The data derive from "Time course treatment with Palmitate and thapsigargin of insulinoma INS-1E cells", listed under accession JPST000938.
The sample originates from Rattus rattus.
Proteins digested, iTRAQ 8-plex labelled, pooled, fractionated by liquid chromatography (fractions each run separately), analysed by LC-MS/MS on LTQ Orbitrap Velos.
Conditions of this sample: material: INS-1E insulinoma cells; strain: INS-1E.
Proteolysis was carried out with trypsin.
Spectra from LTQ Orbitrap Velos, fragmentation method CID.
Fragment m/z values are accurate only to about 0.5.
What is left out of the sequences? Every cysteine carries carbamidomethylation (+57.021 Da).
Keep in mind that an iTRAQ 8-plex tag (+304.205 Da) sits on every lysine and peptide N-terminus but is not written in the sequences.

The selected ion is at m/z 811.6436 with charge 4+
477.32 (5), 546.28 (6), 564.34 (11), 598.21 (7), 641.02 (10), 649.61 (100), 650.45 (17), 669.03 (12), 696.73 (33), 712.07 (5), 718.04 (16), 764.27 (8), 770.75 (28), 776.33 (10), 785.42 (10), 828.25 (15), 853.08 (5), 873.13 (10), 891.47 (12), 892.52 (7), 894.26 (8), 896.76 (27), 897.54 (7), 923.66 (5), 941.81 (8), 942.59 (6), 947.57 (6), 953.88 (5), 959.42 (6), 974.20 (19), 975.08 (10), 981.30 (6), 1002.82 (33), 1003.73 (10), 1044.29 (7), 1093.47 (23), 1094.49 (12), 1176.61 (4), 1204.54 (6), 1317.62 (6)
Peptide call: TASPDDSDM[Oxidation]PDHDLEPPRFAQLALER
Confidence: almost certain
Next best: -
Molecular formula: C131[13C]7H215N38[15N]O49S | Monoisotopic mass: 3242.5457 Da | Intensity explained: 67% | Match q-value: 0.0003 | Neutral mass: 3242.545 Da
Interpreted peaks: y8+ (947.57); y11++ (649.61); y13++ (770.75); y14++ (828.25); y15++ (896.76); y15+++ (598.21); y16++ (953.88); y17++ (1002.82); y17+++ (669.03); y20+++ (785.42); y23+++ (894.26); b2+ (477.32); b3+ (564.34); b5+ (776.33); b6+ (891.47); b8+ (1093.47); b13++ (853.08); b15++ (974.20); b3-H2O+ (546.28); b6+ isotope (892.52); b8+ isotope (1094.49)